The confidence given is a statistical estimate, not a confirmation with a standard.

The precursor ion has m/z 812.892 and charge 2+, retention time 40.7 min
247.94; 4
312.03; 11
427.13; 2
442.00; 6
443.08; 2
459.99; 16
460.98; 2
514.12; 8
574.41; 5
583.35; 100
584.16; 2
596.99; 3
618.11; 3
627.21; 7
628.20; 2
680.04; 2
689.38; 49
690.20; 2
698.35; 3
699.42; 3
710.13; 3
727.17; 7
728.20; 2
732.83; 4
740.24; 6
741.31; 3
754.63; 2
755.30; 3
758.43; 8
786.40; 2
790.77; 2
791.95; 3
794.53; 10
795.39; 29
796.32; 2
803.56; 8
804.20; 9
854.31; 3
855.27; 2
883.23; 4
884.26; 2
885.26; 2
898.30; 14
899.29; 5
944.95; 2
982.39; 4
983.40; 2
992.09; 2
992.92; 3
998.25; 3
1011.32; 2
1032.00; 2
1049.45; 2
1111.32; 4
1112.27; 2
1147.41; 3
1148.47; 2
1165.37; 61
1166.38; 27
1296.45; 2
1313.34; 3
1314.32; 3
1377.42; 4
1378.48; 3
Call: C[+57.0215]SPDPGLSALLSDHR, probability 99%
Calculated monoisotopic mass: 1623.7675 Da; Intensity explained: 73%; Bonds covered: 10 of 14; Protein: Hemopexin (Q8K1U6); Position in protein: 255-269; Organism: Mus musculus; Measured neutral mass: 1623.769 Da; Order taken from the database: P3-D4, P5-G6, S8-A9, H14-R15
Peak annotations: 583.35 y11^2 | 1165.37 y11 | 689.38 y13^2 | 1166.38 y11 iso1 | 459.99 b4 | 898.30 y8 | 312.03 y2 | 803.56 p-18^2 | 514.12 y4 | 627.21 y5 | 727.17 b7 | 740.24 y6 | 442.00 b4-18 | 899.29 y8 iso1 | 1111.32 b11 | 732.83 y14^2 | 247.94 b2 | 998.25 b10 | 1313.34 b13 | 741.31 y6 iso1 | 1314.32 b13 iso1 | 1147.41 y11-18 | 1011.32 y9 | 885.26 b9 | 628.20 y5 iso1 | 443.08 b4-18 iso1 | 1112.27 b11 iso1 | 728.20 b7 iso1 | 427.13 y3 | 460.98 b4 iso1

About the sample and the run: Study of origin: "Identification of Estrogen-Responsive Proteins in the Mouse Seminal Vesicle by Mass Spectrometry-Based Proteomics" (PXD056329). The biological source of the sample is Mus musculus. Sample details: strain: CD-1; material: seminal vesicle; health: orchidectomized; treatment: vehicle (corn oil); time: 5 days daily injection, 24 h after last dose. Digested with trypsin. Source instrument: LTQ Orbitrap Velos. Fragment m/z values are accurate only to about 0.5.